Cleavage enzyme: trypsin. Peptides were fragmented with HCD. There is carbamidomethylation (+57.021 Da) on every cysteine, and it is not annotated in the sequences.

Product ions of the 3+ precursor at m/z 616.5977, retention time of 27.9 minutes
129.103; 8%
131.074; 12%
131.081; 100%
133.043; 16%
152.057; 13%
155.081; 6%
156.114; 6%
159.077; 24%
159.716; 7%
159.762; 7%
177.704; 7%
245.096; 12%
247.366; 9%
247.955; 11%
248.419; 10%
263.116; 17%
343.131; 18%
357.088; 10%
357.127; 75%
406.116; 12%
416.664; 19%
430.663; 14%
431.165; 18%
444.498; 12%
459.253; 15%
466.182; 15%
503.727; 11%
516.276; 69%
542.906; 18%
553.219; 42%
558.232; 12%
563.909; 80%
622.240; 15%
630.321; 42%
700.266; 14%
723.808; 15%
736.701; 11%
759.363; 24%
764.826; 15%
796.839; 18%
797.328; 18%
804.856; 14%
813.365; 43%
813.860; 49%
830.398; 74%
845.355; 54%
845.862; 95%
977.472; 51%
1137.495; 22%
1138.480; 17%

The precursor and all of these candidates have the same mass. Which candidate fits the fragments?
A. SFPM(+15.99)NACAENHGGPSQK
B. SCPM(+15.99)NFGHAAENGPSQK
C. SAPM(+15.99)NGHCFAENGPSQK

C
Matched fragment ions of the b and y series: 2 for A, 5 for B and 10 for C.

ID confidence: 0.99
Interpreted peaks: [(459.25, "y4"), (516.28, "y5"), (630.32, "y6"), (759.36, "y7"), (830.40, "y8"), (977.47, "y9"), (1137.50, "y10"), (796.84, "y14^2"), (845.36, "y15^2"), (563.91, "y15^3"), (159.08, "b2"), (129.10, "y1-H2O"), (813.37, "y8-NH3"), (131.08, "a2"), (155.08, "internal GP"), (245.10, "internal PM(+15.99)"), (553.22, "internal PM(+15.99)NGH"), (133.04, "immonium C(cam)"), (845.86, "y15^2 13C")]